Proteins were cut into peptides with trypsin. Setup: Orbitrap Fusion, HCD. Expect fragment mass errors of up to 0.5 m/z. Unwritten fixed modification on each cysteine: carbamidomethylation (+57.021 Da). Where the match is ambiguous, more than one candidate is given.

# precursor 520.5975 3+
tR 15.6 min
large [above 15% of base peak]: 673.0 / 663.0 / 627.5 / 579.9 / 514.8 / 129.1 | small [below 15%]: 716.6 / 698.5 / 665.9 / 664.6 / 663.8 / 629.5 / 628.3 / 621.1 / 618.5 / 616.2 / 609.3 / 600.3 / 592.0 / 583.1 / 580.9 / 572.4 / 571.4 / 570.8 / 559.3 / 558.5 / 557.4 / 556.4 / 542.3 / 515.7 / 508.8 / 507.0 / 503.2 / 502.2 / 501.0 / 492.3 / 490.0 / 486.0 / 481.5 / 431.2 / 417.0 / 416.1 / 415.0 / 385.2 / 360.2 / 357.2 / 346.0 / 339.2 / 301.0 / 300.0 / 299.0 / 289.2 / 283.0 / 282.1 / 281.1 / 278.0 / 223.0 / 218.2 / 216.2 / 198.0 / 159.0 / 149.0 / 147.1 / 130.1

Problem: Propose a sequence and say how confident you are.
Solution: QSSVEREGQQAAAAK - secure, 99%

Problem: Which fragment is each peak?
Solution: y(1)-H2O = 129.1, y(1) = 147.1, y(2) = 218.2, y(3) = 289.2, y(4) = 360.2, y(5) = 431.2, prec-H2O+++ = 514.8, b(10)-H2O++ = 556.4, y(6) = 559.3, y(11)++ = 579.9, b(11)-H2O++ = 592.0, b(12)-H2O++ = 627.5, y(12)++ = 629.5, b(13)-H2O++ = 663.0, y(13)++ = 673.0, b(14)-H2O++ = 698.5